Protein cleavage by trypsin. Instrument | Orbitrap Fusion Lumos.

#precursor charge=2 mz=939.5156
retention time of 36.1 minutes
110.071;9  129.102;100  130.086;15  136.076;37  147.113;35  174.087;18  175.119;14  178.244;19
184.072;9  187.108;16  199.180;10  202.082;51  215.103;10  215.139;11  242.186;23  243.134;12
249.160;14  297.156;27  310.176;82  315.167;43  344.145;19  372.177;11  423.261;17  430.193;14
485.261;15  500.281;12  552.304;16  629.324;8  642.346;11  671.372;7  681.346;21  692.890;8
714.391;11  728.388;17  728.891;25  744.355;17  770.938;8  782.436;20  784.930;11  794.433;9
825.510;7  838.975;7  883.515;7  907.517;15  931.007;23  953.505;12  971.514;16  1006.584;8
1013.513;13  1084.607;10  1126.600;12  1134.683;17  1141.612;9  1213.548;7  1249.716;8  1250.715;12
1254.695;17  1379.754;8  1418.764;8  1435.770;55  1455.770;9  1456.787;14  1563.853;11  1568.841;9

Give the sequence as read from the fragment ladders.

The precursor m/z of 939.5156 at charge 2+ translates to a neutral mass of 1877.017 Da.

The y series is read from the C-terminus and starts from water plus a proton (19.018):
y1 147.113: +128.095 = K
y2 310.176: +163.063 = Y
y3 423.261: +113.085 = L/I
y4 552.304: +129.043 = E
y5 681.346: +129.042 = E
y6 794.433: +113.087 = L/I
y7 907.517: +113.084 = L/I
y8 1006.584: +99.067 = V
y9 1134.683: +128.099 = K
y10 1249.716: +115.033 = D
y12 1435.770: +186.054 = a mass that would fit A + D, or E + G
y13 1563.853: +128.083 = K
From the final y ion to the whole peptide (MH+): 314.17 = a mass that would fit K + W

b ladder, starting at 1.007 for a proton, read from the N-terminus:
b2 202.082: +201.075 = a mass that would fit N + S
b3 315.167: +113.085 = L/I
b5 500.281: +185.114 = a mass that would fit G + K
b6 629.324: +129.043 = E
b7 744.355: +115.031 = D
b9 971.514: +227.159 = a mass that would fit K + V
b10 1084.607: +113.093 = L/I
b 1455.770: +371.163 = an unread stretch
b 1568.841: +113.071 = L/I
Interval from the last b ion to the full peptide (MH+ less H2O): 291.17 = a mass that would fit K + Y

b 500.281 plus y 1435.770 differs from the neutral mass plus two protons by 57.02 = G

Result: [201.075 Da]LKGEDKVLLEELYK, incomplete where a mass is shown. Leu and Ile weigh the same, so both are written L.

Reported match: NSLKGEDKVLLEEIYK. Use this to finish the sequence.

NS accounts for the 201.075 gap (calc. 201.075).
Whole peptide: calculated 1877.015 Da, measured 1877.017.

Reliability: near certain, 99%
Matched peaks:
129.102: y1-H2O+
130.086: y1-NH3+
136.076: imm. Y
147.113: y1+
174.087: a2+
184.072: b2-H2O+
202.082: b2+
215.139: int LE-CO
242.186: int LK
243.134: int LE
297.156: b3-H2O+
310.176: y2+
315.167: b3+
372.177: int LEE
423.261: y3+
430.193: int KGED
485.261: int LLEE
500.281: b5+
552.304: y4+
629.324: b6+
681.346: y5+
728.388: b13++
728.891: b13++ 13C
744.355: b7+
782.436: y13++
784.930: b14++
794.433: y6+
838.975: y14++
907.517: y7+
931.007: prec-NH3++
953.505: b9-H2O+
971.514: b9+
1006.584: y8+
1084.607: b10+
1134.683: y9+
1249.716: y10+
1250.715: y10+ 13C
1435.770: y12+
1455.770: b13+
1563.853: y13+
1568.841: b14+